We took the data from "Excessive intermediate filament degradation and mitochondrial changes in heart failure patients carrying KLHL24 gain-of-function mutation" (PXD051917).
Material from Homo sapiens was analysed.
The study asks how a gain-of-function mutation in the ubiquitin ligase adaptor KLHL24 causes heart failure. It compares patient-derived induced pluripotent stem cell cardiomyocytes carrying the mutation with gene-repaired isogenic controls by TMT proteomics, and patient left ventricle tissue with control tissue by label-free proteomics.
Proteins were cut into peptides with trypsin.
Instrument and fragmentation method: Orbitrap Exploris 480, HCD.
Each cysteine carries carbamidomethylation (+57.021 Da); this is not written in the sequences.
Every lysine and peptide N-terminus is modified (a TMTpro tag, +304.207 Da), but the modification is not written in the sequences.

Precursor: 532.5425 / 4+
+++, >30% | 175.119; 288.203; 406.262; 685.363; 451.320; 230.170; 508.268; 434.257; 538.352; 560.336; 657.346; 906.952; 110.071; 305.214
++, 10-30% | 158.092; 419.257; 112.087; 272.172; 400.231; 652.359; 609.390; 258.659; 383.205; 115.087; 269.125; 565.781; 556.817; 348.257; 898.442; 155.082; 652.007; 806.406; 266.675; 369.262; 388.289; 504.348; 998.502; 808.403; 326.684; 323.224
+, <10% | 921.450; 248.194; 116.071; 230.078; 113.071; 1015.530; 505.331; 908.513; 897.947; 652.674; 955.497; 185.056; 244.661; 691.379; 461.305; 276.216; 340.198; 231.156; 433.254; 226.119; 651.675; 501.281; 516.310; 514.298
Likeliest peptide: KMEDSSRPSTPQR (very strong, 99%)
Modified residues: only the fixed ones | Calculated monoisotopic mass: 2126.1399 Da | Precursor mass error: +0.5 ppm | Backbone bonds with an ion: 7 of 12 | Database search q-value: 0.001 | Protein: Leiomodin-2 (LMOD2, Q6P5Q4) | Organism: Homo sapiens
Ions assigned: 175.119 is y1+; 685.363 is y6+; 508.268 is y9++; 305.214 is tag ion; 158.092 is y1-NH3+; 112.087 is imm. R-NH3; 400.231 is y3+; 383.205 is y3-NH3+; 565.781 is y10++; 556.817 is b4++; 369.262 is b1++; 998.502 is y9-NH3+; 1015.530 is y9+; 501.281 is y4+